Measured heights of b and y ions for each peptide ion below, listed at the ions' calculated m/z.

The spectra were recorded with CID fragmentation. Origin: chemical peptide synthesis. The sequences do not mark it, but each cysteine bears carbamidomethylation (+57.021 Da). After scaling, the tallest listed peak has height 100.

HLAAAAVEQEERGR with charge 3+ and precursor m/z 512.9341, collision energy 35
175.119	1	y1
194.624	2	y3 2+
197.116	1	b4 2+
232.140	1	y2
251.150	19	b2
259.146	2	y4 2+
268.153	1	b6 2+
317.687	1	b7 2+
322.187	1	b3
382.208	1	b8 2+
387.696	6	y6 2+
388.242	6	y3
393.224	1	b4
446.238	1	b9 2+
452.218	1	y7 2+
464.262	1	b5
501.752	2	y8 2+
517.284	1	y4
535.299	1	b6
537.270	2	y9 2+
572.789	3	y10 2+
608.307	12	y11 2+
634.367	3	b7
643.826	100	y12 2+
646.327	2	y5
653.331	1	b12 2+
681.842	1	b13 2+
700.368	57	y13 2+
763.410	1	b8
774.385	1	y6
891.468	1	b9
903.428	1	y7
1002.496	1	y8
1020.511	1	b10
1149.553	1	b11

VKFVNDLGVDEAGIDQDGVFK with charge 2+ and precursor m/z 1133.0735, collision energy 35
375.239	5	b3
393.250	1	y3
450.271	43	y4
474.307	5	b4
525.267	1	y10 2+
544.293	3	b10 2+
565.298	10	y5
588.350	8	b5
644.333	1	b12 2+
647.302	2	y12 2+
693.357	55	y6
703.377	43	b6
725.346	2	y14 2+
729.385	3	b14 2+
808.384	69	y7
816.461	30	b7
839.402	4	y16 2+
873.483	18	b8
908.442	4	b17 2+
921.468	7	y8
936.952	2	b18 2+
945.958	4	y18 2+
972.551	56	b9
978.489	61	y9
986.487	5	b19 2+
1049.526	43	y10
1060.021	6	b20 2+
1083.539	9	y20 2+
1087.578	74	b10
1178.569	71	y11
1216.621	21	b11
1287.658	32	b12
1293.596	100	y12
1344.679	7	b13
1392.664	23	y13
1449.686	89	y14
1457.763	43	b14
1562.770	77	y15
1572.790	58	b15
1677.797	19	y16
1700.849	6	b16
1791.840	29	y17
1815.876	38	b17
1872.897	1	b18
1890.908	9	y18
1971.966	9	b19

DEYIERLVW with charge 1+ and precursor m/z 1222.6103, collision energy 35
408.140	2	b3
417.250	1	y3
521.224	2	b4
573.351	13	y4
650.267	2	b5
702.393	2	y5
806.368	16	b6
815.477	2	y6
919.452	7	b7
978.541	46	y7
1018.520	23	b8
1107.583	100	y8

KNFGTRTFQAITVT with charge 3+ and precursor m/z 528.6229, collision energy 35
219.134	2	y2
224.121	1	b4 2+
243.145	1	b2
320.182	2	y3
390.214	1	b3
403.219	1	b7 2+
433.266	1	y4
476.754	3	b8 2+
504.303	3	y5
518.793	1	y9 2+
548.283	1	b5
569.317	1	y10 2+
576.301	2	b10 2+
597.828	2	y11 2+
632.361	1	y6
632.844	21	b11 2+
671.362	1	y12 2+
683.367	28	b12 2+
704.384	1	b6
728.383	2	y13 2+
732.902	100	b13 2+
779.430	1	y7
805.432	1	b7
880.477	1	y8
952.500	1	b8
1080.558	1	b9
1137.626	1	y10
1264.680	1	b11

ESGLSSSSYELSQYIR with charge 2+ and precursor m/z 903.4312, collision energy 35
274.103	1	b3
288.203	7	y2
387.187	5	b4
451.266	39	y3
474.219	4	b5
536.277	1	y8 2+
561.251	5	b6
579.325	34	y4
623.309	1	y10 2+
648.284	7	b7
666.357	100	y5
710.341	6	y12 2+
735.316	5	b8
766.883	2	y13 2+
779.441	53	y6
795.394	11	y14 2+
908.484	23	y7
1027.422	16	b10
1071.547	36	y8
1140.505	26	b11
1158.579	37	y9
1227.538	12	b12
1245.611	35	y10
1332.643	36	y11
1355.596	14	b13
1419.675	36	y12
1518.659	10	b14
1532.759	2	y13
1589.781	1	y14
1631.744	14	b15

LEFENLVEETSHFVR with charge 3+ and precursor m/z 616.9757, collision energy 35
175.119	1	y1
211.132	1	y3 2+
243.134	7	b2
274.187	1	y2
279.661	1	y4 2+
323.177	1	y5 2+
373.701	1	y6 2+
390.202	1	b3
421.256	1	y3
438.222	1	y7 2+
502.743	2	y8 2+
519.245	1	b4
552.278	3	y9 2+
558.315	1	y4
608.820	1	y10 2+
633.288	1	b5
645.347	1	y5
665.841	6	y11 2+
714.836	1	b12 2+
730.362	8	y12 2+
746.372	1	b6
746.394	1	y6
788.370	1	b13 2+
803.897	100	y13 2+
837.904	1	b14 2+
845.440	1	b7
868.418	8	y14 2+
875.437	1	y7
974.483	1	b8
1004.480	1	y8
1103.526	1	b9
1103.548	1	y9
1204.573	1	b10
1216.632	1	y10
1330.675	1	y11

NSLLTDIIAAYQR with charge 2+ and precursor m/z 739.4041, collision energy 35
303.178	11	y2
315.166	22	b3
361.203	2	y6 2+
428.250	15	b4
466.241	80	y3
475.259	1	y8 2+
529.298	7	b5
537.278	91	y4
582.325	1	y10 2+
608.315	100	y5
638.867	8	y11 2+
644.325	12	b6
682.383	1	y12 2+
721.399	77	y6
757.409	21	b7
834.483	19	y7
870.493	50	b8
941.530	52	b9
949.510	31	y8
1012.567	50	b10
1050.558	70	y9
1163.642	35	y10
1175.631	18	b11
1276.726	5	y11
1303.689	7	b12
1363.758	1	y12

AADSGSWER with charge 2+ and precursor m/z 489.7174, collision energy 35
143.081	7	b2
175.119	13	y1
258.108	20	b3
289.140	1	y4 2+
304.162	11	y2
345.140	22	b4
361.167	1	y6 2+
402.162	12	b5
418.680	38	y7 2+
454.199	22	y8 2+
490.241	1	y3
577.273	25	y4
634.294	53	y5
675.273	6	b7
721.326	44	y6
804.316	11	b8
836.353	100	y7
907.390	2	y8

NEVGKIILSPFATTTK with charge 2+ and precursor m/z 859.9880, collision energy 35
244.093	2	b2
248.160	1	y2
343.161	16	b3
349.208	4	y3
400.183	6	b4
434.269	1	b8 2+
450.256	2	y4
483.269	1	y9 2+
521.293	4	y5
526.311	3	b10 2+
528.278	7	b5
596.353	4	y11 2+
635.364	6	b12 2+
641.362	35	b6
660.400	10	y12 2+
668.361	4	y6
688.911	13	y13 2+
736.411	4	b14 2+
738.445	17	y14 2+
754.446	22	b7
765.414	34	y7
802.967	13	y15 2+
852.446	51	y8
867.530	10	b8
954.562	13	b9
965.530	45	y9
1051.615	7	b10
1078.614	100	y10
1191.698	47	y11
1198.683	12	b11
1269.720	5	b12
1319.793	4	y12
1370.768	2	b13
1376.815	16	y13
1471.816	3	b14
1475.883	3	y14
1572.863	4	b15

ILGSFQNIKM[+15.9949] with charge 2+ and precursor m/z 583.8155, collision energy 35
166.053	3	y1
227.175	21	b2
284.197	4	b3
294.148	31	y2
325.171	1	y5 2+
371.229	3	b4
398.705	2	y6 2+
407.232	7	y3
442.221	1	y7 2+
470.731	22	y8 2+
501.293	2	b9 2+
518.297	8	b5
521.275	17	y4
527.273	30	y9 2+
646.356	5	b6
649.334	12	y5
760.399	5	b7
796.402	18	y6
873.483	30	b8
883.434	9	y7
940.456	100	y8
1001.578	23	b9
1053.540	3	y9

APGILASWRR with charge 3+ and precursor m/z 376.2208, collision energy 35
166.114	1	y2 2+
169.097	5	b2
175.119	1	y1
226.119	1	b3
259.153	1	y3 2+
302.669	1	y4 2+
331.220	1	y2
338.188	2	y5 2+
339.203	2	b4
394.730	11	y6 2+
451.272	3	y7 2+
452.287	1	b5
476.772	1	b9 2+
479.783	100	y8 2+
517.299	1	y3
523.324	1	b6
528.309	26	y9 2+
604.331	1	y4

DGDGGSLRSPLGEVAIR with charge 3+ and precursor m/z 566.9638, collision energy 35
173.056	3	b2
175.119	5	y1
180.124	1	y3 2+
288.083	7	b3
288.203	7	y2
294.179	1	y5 2+
322.690	12	y6 2+
345.104	5	b4
359.240	19	y3
379.232	2	y7 2+
379.675	2	b8 2+
402.126	4	b5
423.191	3	b9 2+
458.309	21	y4
471.274	23	y9 2+
471.717	23	b10 2+
489.158	6	b6
528.259	44	b11 2+
549.325	60	y10 2+
556.770	7	b12 2+
587.351	16	y5
602.242	3	b7
605.867	30	y11 2+
621.291	11	b13 2+
644.373	51	y6
649.383	36	y12 2+
670.826	25	b14 2+
677.894	100	y13 2+
706.344	31	b15 2+
706.404	31	y14 2+
757.457	27	y7
758.343	8	b8
763.918	28	y15 2+
792.429	4	y16 2+
845.375	6	b9
854.509	5	y8
941.541	3	y9
942.428	2	b10
1055.512	1	b11
1112.533	1	b12
1210.727	1	y11
1241.576	1	b13
1297.759	1	y12
1354.780	1	y13
1411.681	1	b15
1411.802	1	y14

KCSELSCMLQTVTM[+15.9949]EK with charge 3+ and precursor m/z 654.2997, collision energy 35
212.099	1	y3 2+
253.107	1	b4 2+
276.155	9	y2
289.133	2	b2
312.157	1	y5 2+
362.681	2	y6 2+
376.165	4	b3
423.191	30	y3
426.710	12	y7 2+
433.181	5	b7 2+
483.252	9	y8 2+
498.701	27	b8 2+
505.208	7	b4
524.238	100	y4
548.772	8	y9 2+
555.243	62	b9 2+
618.292	23	b5
619.272	80	b10 2+
623.307	49	y5
628.788	8	y10 2+
669.796	27	b11 2+
672.304	5	y11 2+
705.324	16	b6
719.330	51	b12 2+
724.355	72	y6
728.846	2	y12 2+
769.854	21	b13 2+
793.367	2	y13 2+
843.372	28	b14 2+
852.413	62	y7
865.354	12	b7
907.893	53	b15 2+
916.898	6	y15 2+
965.497	14	y8
996.395	25	b8
1096.538	3	y9
1109.479	22	b9
1237.537	4	b10
1256.568	1	y10
1338.585	1	b11